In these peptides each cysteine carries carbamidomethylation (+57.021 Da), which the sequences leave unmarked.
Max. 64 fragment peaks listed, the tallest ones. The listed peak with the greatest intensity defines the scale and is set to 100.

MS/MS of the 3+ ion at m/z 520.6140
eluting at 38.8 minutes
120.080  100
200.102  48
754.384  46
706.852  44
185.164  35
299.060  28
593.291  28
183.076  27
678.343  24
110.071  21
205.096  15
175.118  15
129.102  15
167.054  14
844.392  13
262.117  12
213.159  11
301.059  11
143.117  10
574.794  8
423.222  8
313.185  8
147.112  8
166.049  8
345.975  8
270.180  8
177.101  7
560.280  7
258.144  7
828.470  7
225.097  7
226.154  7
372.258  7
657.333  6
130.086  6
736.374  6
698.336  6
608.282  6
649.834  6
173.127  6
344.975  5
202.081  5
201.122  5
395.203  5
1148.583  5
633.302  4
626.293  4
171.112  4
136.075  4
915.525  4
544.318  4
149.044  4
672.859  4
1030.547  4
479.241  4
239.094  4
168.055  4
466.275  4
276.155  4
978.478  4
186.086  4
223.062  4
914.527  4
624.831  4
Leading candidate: AQLVGLSHPPHFEK
Chance of being right: 0.99
Modifications: none; Chemical formula: C72H110N20O19; Precursor mass error: -3.5 ppm; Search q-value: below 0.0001; Source protein: Anthranilate phosphoribosyltransferase (trpD, A0A0K2G7C8); Protein positions: 194-207; Observed mass: 1558.820 Da; Order not fixed by the main ion series: A1-Q2, G5-L6, S7-H8
Matched peaks:
120.080  100 "imm F"
200.102  48 "b2"
754.384  46 "y6"
706.852  44 "unknown"
185.164  35 "internal LV-CO"
299.060  28 "unknown"
593.291  28 "unknown"
183.076  27 "b2-NH3"
678.343  24 "unknown"
110.071  21 "imm H"
205.096  15 "unknown"
175.118  15 "unknown"
129.102  15 "y1-H2O"
167.054  14 "unknown"
844.392  13 "unknown"
262.117  12 "unknown"
213.159  11 "internal LV"
301.059  11 "unknown"
143.117  10 "internal GL-CO"
574.794  8 "y10++"
423.222  8 "y3"
313.185  8 "b3"
147.112  8 "y1"
166.049  8 "unknown"
345.975  8 "unknown"
270.180  8 "internal LVG"
177.101  7 "unknown"
560.280  7 "y4"
258.144  7 "y2-H2O"
828.470  7 "unknown"
225.097  7 "internal SH"
226.154  7 "unknown"
372.258  7 "unknown"
657.333  6 "y5"
130.086  6 "y1-NH3"
736.374  6 "y6-H2O"
698.336  6 "unknown"
608.282  6 "internal PPHFE"
649.834  6 "unknown"
173.127  6 "internal LS-CO"
344.975  5 "unknown"
202.081  5 "unknown"
201.122  5 "internal LS"
395.203  5 "internal GLSH"
1148.583  5 "y10"
633.302  4 "unknown"
626.293  4 "unknown"
171.112  4 "internal GL"
136.075  4 "unknown"
915.525  4 "unknown"
544.318  4 "unknown"
149.044  4 "unknown"
672.859  4 "unknown"
1030.547  4 "unknown"
479.241  4 "internal PPHF"
239.094  4 "unknown"
168.055  4 "unknown"
466.275  4 "unknown"
276.155  4 "y2"
978.478  4 "y8"
186.086  4 "unknown"
223.062  4 "unknown"
914.527  4 "unknown"
624.831  4 "unknown"

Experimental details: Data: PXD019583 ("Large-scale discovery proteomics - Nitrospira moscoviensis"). The sample was prepared from Nitrospira moscoviensis. Sample conditions: run type: fraction series; strain: M-1; genome: NZ_CP011801.1; material: cells; medium: NOB mineral salts medium with nitrite; setting: membrane bioreactor, steady state; extract: soluble protein fraction, high pH reversed-phase fractionated; fraction: high pH fraction 6. Proteins were digested with trypsin. The mass spectrometer used for acquisition was Q Exactive.